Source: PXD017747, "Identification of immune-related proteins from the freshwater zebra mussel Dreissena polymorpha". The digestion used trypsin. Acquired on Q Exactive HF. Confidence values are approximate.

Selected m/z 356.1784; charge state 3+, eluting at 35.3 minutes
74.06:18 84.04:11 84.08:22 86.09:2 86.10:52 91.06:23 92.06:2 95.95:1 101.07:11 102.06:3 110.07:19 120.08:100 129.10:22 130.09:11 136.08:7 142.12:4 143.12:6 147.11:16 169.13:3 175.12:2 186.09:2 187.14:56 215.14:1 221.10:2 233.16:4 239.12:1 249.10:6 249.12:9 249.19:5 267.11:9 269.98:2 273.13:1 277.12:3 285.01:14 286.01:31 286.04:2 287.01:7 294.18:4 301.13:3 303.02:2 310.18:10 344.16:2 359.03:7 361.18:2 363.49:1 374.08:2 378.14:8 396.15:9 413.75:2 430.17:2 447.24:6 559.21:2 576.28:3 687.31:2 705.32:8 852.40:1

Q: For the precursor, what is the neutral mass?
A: (m/z − 1.00728) × 3 = 1065.513 Da.

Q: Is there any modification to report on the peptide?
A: No modifications to list.

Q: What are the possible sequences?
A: TLFEEHYK
Probability: 99%

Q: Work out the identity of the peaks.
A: 147.11: y1, 74.06: y1++, 310.18: y2, 447.24: y3, 576.28: y4, 705.32: y5, 215.14: b2, 129.10: y1-H2O, 130.09: y1-NH3, 687.31: y5-H2O, 344.16: y5-H2O++, 187.14: a2, 239.12: internal-EH-CO, 249.10: internal-EH-H2O, 249.12: internal-FE-CO, 267.11: internal-EH, 273.13: internal-HY-CO, 277.12: internal-FE, 301.13: internal-HY, 378.14: internal-EEH-H2O, 396.15: internal-EEH, 430.17: internal-EHY, 559.21: internal-EEHY, 84.04: imm. E-H2O, 84.08: imm. K-NH3, 86.10: imm. L/I, 102.06: imm. E, 110.07: imm. H, 120.08: imm. F, 136.08: imm. Y